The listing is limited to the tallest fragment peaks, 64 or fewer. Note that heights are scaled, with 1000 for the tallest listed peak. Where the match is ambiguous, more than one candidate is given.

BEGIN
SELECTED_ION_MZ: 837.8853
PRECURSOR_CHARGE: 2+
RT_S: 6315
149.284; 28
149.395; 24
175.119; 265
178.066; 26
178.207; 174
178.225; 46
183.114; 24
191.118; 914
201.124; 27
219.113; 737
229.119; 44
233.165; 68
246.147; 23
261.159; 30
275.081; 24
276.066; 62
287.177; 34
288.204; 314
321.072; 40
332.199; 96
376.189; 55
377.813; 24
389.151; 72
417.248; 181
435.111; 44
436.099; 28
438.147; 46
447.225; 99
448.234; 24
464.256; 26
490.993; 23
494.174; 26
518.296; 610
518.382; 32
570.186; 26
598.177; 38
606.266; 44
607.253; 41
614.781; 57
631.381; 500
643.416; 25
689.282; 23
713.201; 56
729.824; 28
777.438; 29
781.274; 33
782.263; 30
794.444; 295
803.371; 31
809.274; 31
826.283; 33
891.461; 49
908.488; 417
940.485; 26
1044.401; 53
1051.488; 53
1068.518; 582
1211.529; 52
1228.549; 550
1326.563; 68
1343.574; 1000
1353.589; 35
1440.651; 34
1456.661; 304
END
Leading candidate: AFLDC[Carbamidomethyl]C[Carbamidomethyl]NYITELR (secure)
Molecular formula: C72H111N19O23S2; Precursor error: +1.1 ppm; Explained intensity: 89%; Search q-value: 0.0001; Order taken from the database: A1-F2
Peak assignments: y1 (175.12); a2 (191.12); internal-LD-CO (201.12); b2 (219.11); internal-LD (229.12); internal-FL-CO (233.17); internal-FL (261.16); internal-C[Carbamidomethyl]N (275.08); internal-DC[Carbamidomethyl] (276.07); y2 (288.20); internal-C[Carbamidomethyl]C[Carbamidomethyl] (321.07); b3 (332.20); internal-FLD (376.19); internal-LDC[Carbamidomethyl] (389.15); y3 (417.25); internal-C[Carbamidomethyl]C[Carbamidomethyl]N (435.11); internal-DC[Carbamidomethyl]C[Carbamidomethyl] (436.10); internal-C[Carbamidomethyl]NY (438.15); b4 (447.23); y4 (518.30); internal-C[Carbamidomethyl]C[Carbamidomethyl]NY (598.18); y9-NH3^2+ (606.27); b5 (607.25); y9^2+ (614.78); y5 (631.38); y6 (794.44); y7-NH3 (891.46); y7 (908.49); b8 (1044.40); y8-NH3 (1051.49); y8 (1068.52); y9-NH3 (1211.53); y9 (1228.55); y10-NH3 (1326.56); y10 (1343.57); y11 (1456.66)

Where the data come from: Biological source: Macaca mulatta. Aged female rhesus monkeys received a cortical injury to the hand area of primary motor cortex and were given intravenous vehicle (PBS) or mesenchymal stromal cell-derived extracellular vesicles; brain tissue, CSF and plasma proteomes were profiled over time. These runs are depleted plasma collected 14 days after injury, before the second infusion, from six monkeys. The sample: material: depleted plasma; health: cortical injury of primary motor cortex; time: 14 days after injury (before second infusion). The digest was prepared with trypsin. Instrument: Orbitrap Fusion Lumos; fragmentation: HCD.